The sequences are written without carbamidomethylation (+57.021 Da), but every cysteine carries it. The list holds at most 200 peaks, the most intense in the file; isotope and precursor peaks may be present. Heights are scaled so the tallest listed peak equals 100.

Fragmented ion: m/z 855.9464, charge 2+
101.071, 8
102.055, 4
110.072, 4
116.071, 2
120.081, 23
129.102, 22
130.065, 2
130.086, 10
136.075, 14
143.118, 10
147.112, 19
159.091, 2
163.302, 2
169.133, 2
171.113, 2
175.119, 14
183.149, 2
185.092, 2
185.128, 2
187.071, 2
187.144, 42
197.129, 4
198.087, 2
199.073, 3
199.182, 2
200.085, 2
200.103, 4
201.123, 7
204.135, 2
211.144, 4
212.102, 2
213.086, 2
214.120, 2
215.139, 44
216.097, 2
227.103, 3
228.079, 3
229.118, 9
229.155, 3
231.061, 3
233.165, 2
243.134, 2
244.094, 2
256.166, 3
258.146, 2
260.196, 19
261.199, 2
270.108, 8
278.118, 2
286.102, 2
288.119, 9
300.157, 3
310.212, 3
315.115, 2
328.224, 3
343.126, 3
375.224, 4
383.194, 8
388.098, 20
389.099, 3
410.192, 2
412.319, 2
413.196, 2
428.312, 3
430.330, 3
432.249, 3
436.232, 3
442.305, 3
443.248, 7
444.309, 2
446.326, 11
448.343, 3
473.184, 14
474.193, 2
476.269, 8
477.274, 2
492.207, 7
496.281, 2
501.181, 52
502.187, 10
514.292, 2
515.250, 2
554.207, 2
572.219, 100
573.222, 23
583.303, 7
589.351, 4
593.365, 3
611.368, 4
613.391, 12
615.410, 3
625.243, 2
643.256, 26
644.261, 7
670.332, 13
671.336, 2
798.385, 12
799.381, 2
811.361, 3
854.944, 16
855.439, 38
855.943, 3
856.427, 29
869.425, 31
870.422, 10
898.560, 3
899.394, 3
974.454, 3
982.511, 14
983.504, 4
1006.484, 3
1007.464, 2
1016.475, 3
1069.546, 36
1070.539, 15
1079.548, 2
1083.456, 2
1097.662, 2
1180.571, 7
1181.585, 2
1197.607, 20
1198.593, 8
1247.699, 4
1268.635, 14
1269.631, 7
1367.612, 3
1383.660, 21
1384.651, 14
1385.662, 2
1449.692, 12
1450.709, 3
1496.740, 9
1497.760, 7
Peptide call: TLLDAQSLAQSFFNR (prob. 99%)
Matched intensity: 34%; Cleavages seen: 12 of 14; Protein match: Protein phosphatase 1F (PPM1F, P49593); Residues: 118-132; Order not fixed by the main ion series: T1-L2, F13-N14
Ions assigned: Q immonium = 101.071 | F immonium = 120.081 | y1 = 175.119 | a2 = 187.144 | b2-H2O = 197.129 | b2 = 215.139 | LDA internal = 300.157 | b3-H2O = 310.212 | b3 = 328.224 | y3 = 436.232 | b4 = 443.248 | b5-H2O = 496.281 | b5 = 514.292 | y4 = 583.303 | y5 = 670.332 | y5 isotope = 671.336 | y6 = 798.385 | p(2+) = 855.943 | y7 = 869.425 | y7 isotope = 870.422 | y8 = 982.511 | y9 = 1069.546 | y10-NH3 = 1180.571 | y10-NH3 isotope = 1181.585 | y10 = 1197.607 | y11 = 1268.635 | y11 isotope = 1269.631 | y12 = 1383.660 | y12 isotope = 1384.651 | y12 2nd isotope = 1385.662 | y13 = 1496.740

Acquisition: Sample species: Homo sapiens. Experimental condition: material: liver tissue; method: LC-MS/MS, Q Exactive HF. Ion dissociation was performed by HCD.